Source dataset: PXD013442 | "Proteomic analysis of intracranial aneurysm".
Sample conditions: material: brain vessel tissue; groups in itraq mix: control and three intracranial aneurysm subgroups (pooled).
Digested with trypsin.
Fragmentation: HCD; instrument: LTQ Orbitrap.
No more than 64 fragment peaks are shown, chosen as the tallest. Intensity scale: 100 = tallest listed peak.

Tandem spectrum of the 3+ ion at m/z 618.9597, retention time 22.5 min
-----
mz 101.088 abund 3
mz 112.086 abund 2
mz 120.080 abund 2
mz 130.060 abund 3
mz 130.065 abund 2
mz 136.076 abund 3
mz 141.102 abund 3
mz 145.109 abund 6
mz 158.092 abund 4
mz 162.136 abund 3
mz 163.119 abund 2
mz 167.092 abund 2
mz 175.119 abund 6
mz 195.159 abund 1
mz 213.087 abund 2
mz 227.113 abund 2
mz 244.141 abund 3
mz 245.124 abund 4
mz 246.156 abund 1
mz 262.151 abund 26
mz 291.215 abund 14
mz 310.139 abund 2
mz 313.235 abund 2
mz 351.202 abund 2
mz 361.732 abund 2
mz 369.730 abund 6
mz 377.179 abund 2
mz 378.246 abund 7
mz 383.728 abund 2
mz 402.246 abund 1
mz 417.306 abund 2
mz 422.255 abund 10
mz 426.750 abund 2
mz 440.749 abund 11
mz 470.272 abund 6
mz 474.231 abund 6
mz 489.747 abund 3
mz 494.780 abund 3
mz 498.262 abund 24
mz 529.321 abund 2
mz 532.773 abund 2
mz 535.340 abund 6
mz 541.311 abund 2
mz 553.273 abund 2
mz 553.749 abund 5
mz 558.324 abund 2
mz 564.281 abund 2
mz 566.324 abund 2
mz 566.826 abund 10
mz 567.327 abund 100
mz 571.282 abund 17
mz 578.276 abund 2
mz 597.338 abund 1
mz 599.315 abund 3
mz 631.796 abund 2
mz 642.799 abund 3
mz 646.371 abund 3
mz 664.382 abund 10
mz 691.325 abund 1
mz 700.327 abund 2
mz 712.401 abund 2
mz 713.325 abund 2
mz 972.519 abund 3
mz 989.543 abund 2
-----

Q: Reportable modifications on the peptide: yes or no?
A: Yes, modified as follows: an iTRAQ 4-plex tag on the N-terminus, an iTRAQ 4-plex tag on K1 and carbamidomethylation on C6.

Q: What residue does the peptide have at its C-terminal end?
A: It is arginine (R).

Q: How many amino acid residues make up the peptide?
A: 12 residues in total.

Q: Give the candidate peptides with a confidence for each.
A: (itraq4)-K(itraq4)YWNDC(cam)EPPDSR - 0.99

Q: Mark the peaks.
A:
112.09 immonium R-NH3
136.08 immonium Y
145.11 tag ion
158.09 y1-NH3
175.12 y1
244.14 y2-H2O
245.12 y2-NH3
262.15 y2
310.14 PPD internal
377.18 y3
383.73 b3²⁺
417.31 b1
440.75 b4²⁺
474.23 y4
489.75 b5-NH3²⁺
498.26 b5²⁺
553.27 y5-H2O
571.28 y5
578.28 b6²⁺
642.80 b7²⁺
691.33 b8²⁺
700.33 y6

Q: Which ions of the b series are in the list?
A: b1, b3, b4, b5, b6, b7 and b8.

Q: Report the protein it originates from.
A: Histidine-rich glycoprotein (HRG, P04196), residues 84 to 95.

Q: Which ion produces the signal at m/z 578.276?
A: The m/z 578.276 peak is b6²⁺, meaning the first 6 residues (KYWNDC), charge 2+.

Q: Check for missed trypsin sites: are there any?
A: Missed cleavage count: 1; located after K1.